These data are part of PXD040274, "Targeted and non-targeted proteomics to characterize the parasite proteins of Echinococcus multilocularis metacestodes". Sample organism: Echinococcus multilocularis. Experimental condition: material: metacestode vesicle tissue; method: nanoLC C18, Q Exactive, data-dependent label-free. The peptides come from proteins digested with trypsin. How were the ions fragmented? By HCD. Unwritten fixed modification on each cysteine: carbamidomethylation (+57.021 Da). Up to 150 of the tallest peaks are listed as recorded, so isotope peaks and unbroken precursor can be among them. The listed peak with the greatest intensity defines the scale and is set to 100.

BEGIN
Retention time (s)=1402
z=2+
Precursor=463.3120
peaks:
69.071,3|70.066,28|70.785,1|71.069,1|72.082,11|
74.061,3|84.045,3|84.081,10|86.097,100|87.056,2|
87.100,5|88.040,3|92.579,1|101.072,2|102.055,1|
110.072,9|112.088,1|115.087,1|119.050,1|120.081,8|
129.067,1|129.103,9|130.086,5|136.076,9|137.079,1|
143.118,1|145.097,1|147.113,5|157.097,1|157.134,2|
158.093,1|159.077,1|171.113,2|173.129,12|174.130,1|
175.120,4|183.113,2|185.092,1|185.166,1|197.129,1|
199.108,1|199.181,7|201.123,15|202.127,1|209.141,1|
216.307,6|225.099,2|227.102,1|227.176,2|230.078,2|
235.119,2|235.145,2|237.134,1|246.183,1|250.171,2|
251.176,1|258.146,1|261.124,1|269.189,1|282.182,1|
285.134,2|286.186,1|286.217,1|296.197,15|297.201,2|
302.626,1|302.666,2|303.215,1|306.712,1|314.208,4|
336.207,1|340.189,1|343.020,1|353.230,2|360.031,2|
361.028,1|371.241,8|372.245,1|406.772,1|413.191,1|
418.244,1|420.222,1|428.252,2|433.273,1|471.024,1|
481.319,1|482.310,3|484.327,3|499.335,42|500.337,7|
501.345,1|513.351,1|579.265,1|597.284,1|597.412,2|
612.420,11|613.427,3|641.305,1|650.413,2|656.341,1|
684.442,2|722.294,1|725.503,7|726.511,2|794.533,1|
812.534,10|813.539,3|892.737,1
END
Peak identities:
147.113  y1 +K
303.215  y2 +R
499.335  y4 +PV
250.171  y4++
612.420  y5 +I
306.712  y5++
725.503  y6 +I
812.534  y7 +S
406.772  y7++
201.123  b2 +IS
314.208  b3 +I
129.103  y1-H2O
130.086  y1-NH3
286.186  y2-NH3
482.310  y4-NH3
794.533  y7-H2O
183.113  b2-H2O
296.197  b3-H2O
173.129  a2
197.129  int PV
199.181  int II-CO
227.176  int II
353.230  int PVR
70.066  immonium P
72.082  immonium V
84.081  immonium K-NH3
86.097  immonium L/I
112.088  immonium R-NH3
71.069  immonium P isotope
87.100  immonium L/I isotope
174.130  a2 isotope
202.127  b2 isotope
297.201  b3-H2O isotope
500.337  y4 isotope
613.427  y5 isotope
726.511  y6 isotope
813.539  y7 isotope
Shortlist:
1. ISIIPVRK, 0.99
PTMs: none
Elemental formula: C43H80N12O10
Calculated mass: 924.6120 Da
Mass error: -2.8 ppm
Share of listed intensity explained: 72%
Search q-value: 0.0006
Protein match: Small ribosomal subunit protein uS5 (EmuJ_000726300, A0A068YBX4)
Residues: 142-149
Species: Echinococcus multilocularis
Precursor neutral mass: 924.609 Da
Order taken from the database: P5-V6